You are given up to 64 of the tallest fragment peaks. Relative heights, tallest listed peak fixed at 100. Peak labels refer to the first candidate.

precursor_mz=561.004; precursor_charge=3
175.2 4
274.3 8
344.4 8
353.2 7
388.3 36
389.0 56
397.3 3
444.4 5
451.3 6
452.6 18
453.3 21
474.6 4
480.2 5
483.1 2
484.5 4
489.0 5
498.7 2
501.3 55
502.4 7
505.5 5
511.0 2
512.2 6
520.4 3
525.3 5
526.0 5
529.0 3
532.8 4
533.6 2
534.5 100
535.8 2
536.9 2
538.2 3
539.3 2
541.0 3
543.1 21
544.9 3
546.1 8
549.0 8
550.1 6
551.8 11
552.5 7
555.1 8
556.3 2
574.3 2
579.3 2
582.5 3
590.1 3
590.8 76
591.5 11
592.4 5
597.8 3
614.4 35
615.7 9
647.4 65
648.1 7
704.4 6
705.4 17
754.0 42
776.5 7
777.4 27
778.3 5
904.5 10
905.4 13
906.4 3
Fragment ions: y1 +R at 175.2 | y2 +V at 274.3 | y3 +N at 388.3 | y4 +I at 501.3 | y5 +L at 614.4 | y6 +Y at 777.4 | y7 +Q at 905.4 | y7^2+ at 453.3 | b4 at 705.4 | b5 +A at 776.5 | b6 +Q at 904.5 | b7^2+ +Y at 534.5 | b8^2+ +L at 590.8 | b9^2+ +I at 647.4 | b10^2+ +N at 704.4 | b11^2+ +V at 754.0 | y6^2+ or b5^2+ at 389.0 | y4 13C at 502.4 | y6 13C at 778.3 | y7 13C at 906.4
Leading candidate: [TMTpro]-SISLAQYLINVR
Posterior probability: 0.99
Also possible: nothing close
PTMs: a TMTpro tag on the N-terminus
Intensity explained: 71%
Protein: Poly(rC)-binding protein 2 (PCBP2, Q15366)
Residues: 343-354
Organism: Homo sapiens
Measured neutral mass: 1679.990 Da
Cleavage: one end was not made by the enzyme
Order taken from the database: S1-L4

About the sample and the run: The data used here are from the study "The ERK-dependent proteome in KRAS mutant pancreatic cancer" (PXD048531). Organism of origin: Homo sapiens. Urea lysis, reduction/alkylation, LysC/trypsin digestion, TMTpro 16-plex labelling, high-pH RP fractionation (24 proteome fractions; Fe-NTA then TiO2 phosphoenrichment), nanoLC C18 120 min on Orbitrap Fusion Lumos, SPS-MS3 for proteome, HCD MS2 for phosphoproteome. Conditions of this sample: material: cultured cells; health: pancreatic ductal adenocarcinoma (KRAS mutant); extract: total peptides (global proteome); multiplexed conditions: SCH772984 1 uM vs vehicle (DMSO), 1 h and 24 h; fraction: 8. The enzyme used for digestion was trypsin. The mass spectrometer used was Orbitrap Fusion Lumos, with CID as the fragmentation method. MS2 resolution: low (0.5 m/z tolerance).